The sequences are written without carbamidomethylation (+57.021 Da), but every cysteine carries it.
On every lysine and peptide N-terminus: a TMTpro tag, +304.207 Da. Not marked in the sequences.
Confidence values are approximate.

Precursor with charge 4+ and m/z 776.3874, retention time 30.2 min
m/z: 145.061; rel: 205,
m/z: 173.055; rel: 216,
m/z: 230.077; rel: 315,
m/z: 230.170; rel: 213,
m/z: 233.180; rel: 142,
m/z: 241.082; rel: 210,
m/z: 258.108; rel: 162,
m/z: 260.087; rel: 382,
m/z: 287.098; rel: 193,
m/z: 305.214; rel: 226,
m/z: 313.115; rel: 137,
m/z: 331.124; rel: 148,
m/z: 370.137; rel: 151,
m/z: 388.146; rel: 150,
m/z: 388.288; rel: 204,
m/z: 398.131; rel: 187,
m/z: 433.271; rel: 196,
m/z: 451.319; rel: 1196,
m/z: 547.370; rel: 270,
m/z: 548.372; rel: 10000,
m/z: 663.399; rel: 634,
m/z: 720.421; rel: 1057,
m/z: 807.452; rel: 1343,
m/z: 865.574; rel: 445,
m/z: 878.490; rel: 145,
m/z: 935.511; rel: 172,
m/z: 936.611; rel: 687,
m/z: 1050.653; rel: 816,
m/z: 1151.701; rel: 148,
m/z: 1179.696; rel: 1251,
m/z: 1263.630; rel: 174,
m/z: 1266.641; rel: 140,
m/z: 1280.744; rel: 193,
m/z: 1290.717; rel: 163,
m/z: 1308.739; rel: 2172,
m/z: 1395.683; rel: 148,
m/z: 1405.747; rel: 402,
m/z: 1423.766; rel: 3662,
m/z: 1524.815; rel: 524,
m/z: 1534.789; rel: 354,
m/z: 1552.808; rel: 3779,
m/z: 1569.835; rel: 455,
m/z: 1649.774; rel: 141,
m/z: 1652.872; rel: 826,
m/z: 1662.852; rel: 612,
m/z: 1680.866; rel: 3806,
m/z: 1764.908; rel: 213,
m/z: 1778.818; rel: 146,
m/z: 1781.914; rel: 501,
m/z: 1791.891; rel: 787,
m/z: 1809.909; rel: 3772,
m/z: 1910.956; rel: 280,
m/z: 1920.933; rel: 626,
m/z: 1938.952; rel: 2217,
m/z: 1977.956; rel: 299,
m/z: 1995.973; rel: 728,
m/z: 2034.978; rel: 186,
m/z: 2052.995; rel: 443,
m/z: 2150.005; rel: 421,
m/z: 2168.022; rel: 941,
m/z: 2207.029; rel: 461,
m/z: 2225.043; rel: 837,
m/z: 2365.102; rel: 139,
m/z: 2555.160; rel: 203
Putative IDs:
#1 QKANEEDEQEEGGDGASGDPK, firm
Modifications: only the fixed ones; Elemental formula: C109[13C]21H207N29[15N]6O51; Precursor mass error: -0.1 ppm; Cleavages seen: 20 of 20; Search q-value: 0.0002; Neutral mass: 3101.520 Da; Order taken from the database: none
Assigned peaks:
m/z: 145.061; rel: 205; assignment: internal SG,
m/z: 173.055; rel: 216; assignment: internal GD,
m/z: 230.077; rel: 315; assignment: internal GGD,
m/z: 230.170; rel: 213; assignment: unassigned,
m/z: 233.180; rel: 142; assignment: unassigned,
m/z: 241.082; rel: 210; assignment: unassigned,
m/z: 258.108; rel: 162; assignment: internal EQ,
m/z: 260.087; rel: 382; assignment: internal SGD,
m/z: 287.098; rel: 193; assignment: internal GGDG,
m/z: 305.214; rel: 226; assignment: cleaved tag,
m/z: 313.115; rel: 137; assignment: unassigned,
m/z: 331.124; rel: 148; assignment: internal DGAS,
m/z: 370.137; rel: 151; assignment: unassigned,
m/z: 388.146; rel: 150; assignment: unassigned,
m/z: 388.288; rel: 204; assignment: unassigned,
m/z: 398.131; rel: 187; assignment: unassigned,
m/z: 433.271; rel: 196; assignment: b1,
m/z: 451.319; rel: 1196; assignment: y1,
m/z: 547.370; rel: 270; assignment: unassigned,
m/z: 548.372; rel: 10000; assignment: y2,
m/z: 663.399; rel: 634; assignment: y3,
m/z: 720.421; rel: 1057; assignment: y4,
m/z: 807.452; rel: 1343; assignment: y5,
m/z: 865.574; rel: 445; assignment: b2,
m/z: 878.490; rel: 145; assignment: y6,
m/z: 935.511; rel: 172; assignment: y7,
m/z: 936.611; rel: 687; assignment: b3,
m/z: 1050.653; rel: 816; assignment: b4,
m/z: 1151.701; rel: 148; assignment: a5,
m/z: 1179.696; rel: 1251; assignment: b5,
m/z: 1263.630; rel: 174; assignment: unassigned,
m/z: 1266.641; rel: 140; assignment: unassigned,
m/z: 1280.744; rel: 193; assignment: a6,
m/z: 1290.717; rel: 163; assignment: unassigned,
m/z: 1308.739; rel: 2172; assignment: b6,
m/z: 1395.683; rel: 148; assignment: unassigned,
m/z: 1405.747; rel: 402; assignment: b7-H2O,
m/z: 1423.766; rel: 3662; assignment: b7,
m/z: 1524.815; rel: 524; assignment: a8,
m/z: 1534.789; rel: 354; assignment: b8-H2O,
m/z: 1552.808; rel: 3779; assignment: b8,
m/z: 1569.835; rel: 455; assignment: unassigned,
m/z: 1649.774; rel: 141; assignment: unassigned,
m/z: 1652.872; rel: 826; assignment: a9,
m/z: 1662.852; rel: 612; assignment: b9-H2O,
m/z: 1680.866; rel: 3806; assignment: b9,
m/z: 1764.908; rel: 213; assignment: unassigned,
m/z: 1778.818; rel: 146; assignment: unassigned,
m/z: 1781.914; rel: 501; assignment: a10,
m/z: 1791.891; rel: 787; assignment: b10-H2O,
m/z: 1809.909; rel: 3772; assignment: b10,
m/z: 1910.956; rel: 280; assignment: a11,
m/z: 1920.933; rel: 626; assignment: b11-H2O,
m/z: 1938.952; rel: 2217; assignment: b11,
m/z: 1977.956; rel: 299; assignment: b12-H2O,
m/z: 1995.973; rel: 728; assignment: b12,
m/z: 2034.978; rel: 186; assignment: b13-H2O,
m/z: 2052.995; rel: 443; assignment: b13,
m/z: 2150.005; rel: 421; assignment: b14-H2O,
m/z: 2168.022; rel: 941; assignment: b14,
m/z: 2207.029; rel: 461; assignment: b15-H2O,
m/z: 2225.043; rel: 837; assignment: b15,
m/z: 2365.102; rel: 139; assignment: b17-H2O,
m/z: 2555.160; rel: 203; assignment: b19

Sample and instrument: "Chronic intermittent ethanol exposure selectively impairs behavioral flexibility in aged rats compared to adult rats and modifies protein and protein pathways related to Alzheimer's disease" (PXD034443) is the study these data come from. Taxonomy: Rattus norvegicus. Sample details: material: hippocampus; time: aged (70 weeks old at start); tmt mix: ethanol gavage and water gavage rats; fraction: 14. Digestion enzyme: trypsin. MS used: Q Exactive HF.